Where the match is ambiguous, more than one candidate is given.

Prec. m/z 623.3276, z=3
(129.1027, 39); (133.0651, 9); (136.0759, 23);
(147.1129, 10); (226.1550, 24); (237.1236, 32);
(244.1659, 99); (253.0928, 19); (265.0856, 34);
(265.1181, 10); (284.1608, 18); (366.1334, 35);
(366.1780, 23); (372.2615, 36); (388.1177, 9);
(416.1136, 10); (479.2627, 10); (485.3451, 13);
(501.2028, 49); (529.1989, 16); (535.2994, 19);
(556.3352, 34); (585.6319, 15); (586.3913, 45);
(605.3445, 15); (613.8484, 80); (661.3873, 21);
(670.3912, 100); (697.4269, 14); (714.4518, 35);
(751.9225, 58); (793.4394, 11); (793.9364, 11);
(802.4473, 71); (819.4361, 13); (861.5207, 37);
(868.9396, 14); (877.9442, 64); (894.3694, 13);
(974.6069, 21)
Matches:
1. IC[Trioxidation]TYIDHLFQTIKPK: 90%
Formula: C85H134N20O25S | Theoretical neutral mass: 1866.9550 Da | Error: +3.2 ppm | Matched intensity: 95% | Backbone bonds with an ion: 14 of 14 | Protein match: 5'-3' exoribonuclease 1 (XRN1, P22147) | Observed mass: 1866.961 Da | Stretches of unproven order: none
Annotation: 129.1027 -> y1-H2O, 136.0759 -> Imm-Y, 147.1129 -> y1, 226.1550 -> y2-H2O, 237.1236 -> TY-CO internal, 244.1659 -> y2, 253.0928 -> DH internal, 265.0856 -> b2, 265.1181 -> TY internal, 366.1334 -> b3, 366.1780 -> IDH internal, 372.2615 -> y3, 416.1136 -> C[Trioxidation]TY internal, 479.2627 -> IDHL internal, 485.3451 -> y4, 501.2028 -> a4, 529.1989 -> b4, 535.2994 -> y13 3+, 556.3352 -> y9 2+, 585.6319 -> y14 3+, 586.3913 -> y5, 613.8484 -> y10 2+, 661.3873 -> y11-H2O 2+, 670.3912 -> y11 2+, 697.4269 -> y6-NH3, 714.4518 -> y6, 751.9225 -> y12 2+, 793.4394 -> y13-H2O 2+, 793.9364 -> y13-NH3 2+, 802.4473 -> y13 2+, 861.5207 -> y7, 868.9396 -> y14-H2O 2+, 877.9442 -> y14 2+, 894.3694 -> b7, 974.6069 -> y8

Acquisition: The sample is from Saccharomyces cerevisiae. Recorded for this sample: treatment: anti-FLAG pull-down (bait Xrn1-FLAG); extract: SDS-PAGE in-gel tryptic digest. The digest was prepared with trypsin. How were the spectra acquired? On Q Exactive, using HCD.